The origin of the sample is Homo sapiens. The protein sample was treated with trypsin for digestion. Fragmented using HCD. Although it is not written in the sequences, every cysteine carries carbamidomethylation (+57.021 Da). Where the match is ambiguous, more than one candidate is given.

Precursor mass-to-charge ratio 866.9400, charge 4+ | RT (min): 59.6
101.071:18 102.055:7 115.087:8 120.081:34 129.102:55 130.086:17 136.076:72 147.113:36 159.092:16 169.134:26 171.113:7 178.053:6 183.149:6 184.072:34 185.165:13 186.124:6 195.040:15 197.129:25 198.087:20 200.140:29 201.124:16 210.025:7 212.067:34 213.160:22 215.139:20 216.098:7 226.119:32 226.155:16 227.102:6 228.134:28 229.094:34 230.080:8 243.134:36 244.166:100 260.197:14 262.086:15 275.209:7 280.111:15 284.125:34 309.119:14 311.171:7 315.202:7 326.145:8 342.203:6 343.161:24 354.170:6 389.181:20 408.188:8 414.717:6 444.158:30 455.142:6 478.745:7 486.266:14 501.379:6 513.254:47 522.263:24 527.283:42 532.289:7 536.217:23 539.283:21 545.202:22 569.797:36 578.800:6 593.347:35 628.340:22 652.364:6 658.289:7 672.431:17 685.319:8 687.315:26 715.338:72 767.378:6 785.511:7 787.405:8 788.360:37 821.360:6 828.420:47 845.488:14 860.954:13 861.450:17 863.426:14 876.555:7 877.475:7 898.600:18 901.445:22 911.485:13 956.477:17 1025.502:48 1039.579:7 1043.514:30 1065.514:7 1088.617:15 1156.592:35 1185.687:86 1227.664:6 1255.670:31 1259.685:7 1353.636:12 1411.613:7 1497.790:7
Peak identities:
m/z 147.113: y1
m/z 244.166: y2
m/z 527.283: y5
m/z 687.315: y6
m/z 788.360: y7
m/z 901.445: y8
m/z 1353.636: y12
m/z 186.124: b3++
m/z 486.266: b4
m/z 715.338: b6
m/z 828.420: b7
m/z 414.717: b7++
m/z 956.477: b8
m/z 478.745: b8++
m/z 1043.514: b9
m/z 522.263: b9++
m/z 1156.592: b10
m/z 578.800: b10++
m/z 1255.670: b11
m/z 628.340: b11++
m/z 1497.790: b13
m/z 129.102: y1-H2O
m/z 130.086: y1-NH3
m/z 226.155: y2-H2O
m/z 1025.502: b9-H2O
m/z 513.254: b9-H2O++
m/z 569.797: b10-H2O++
m/z 861.450: b15-H2O++
m/z 1227.664: a11
m/z 185.165: int(LV-CO)
m/z 197.129: int(IT-H2O)
m/z 198.087: int(QS-H2O)
m/z 201.124: int(SL)
m/z 213.160: int(LV)
m/z 215.139: int(IT)
m/z 216.098: int(QS)
m/z 230.080: int(DN)
m/z 243.134: int(LE)
m/z 262.086: int(TC)
m/z 284.125: int(PAD)
m/z 342.203: int(VLE)
m/z 343.161: int(NDI)
m/z 444.158: int(CPAD)
m/z 101.071: Imm-Q
m/z 102.055: Imm-E
m/z 136.076: Imm-Y
Likeliest peptide: RITDNDIQSLVLEIEGTNVSTTYITCPADPK selected as M+1
Chance of being right: 0.90
PTMs: only the fixed ones
Share of listed intensity explained: 59%
Backbone bonds with an ion: 16 of 30
Source protein: Cilia- and flagella-associated protein 20 (CFAP20, Q9Y6A4)
Precursor neutral mass: 3463.731 Da (M+1 peak)
Order not fixed by the main ion series: R1-T3, N5-D6, L12-E13, I14-V19, S20-Y23, P27-D29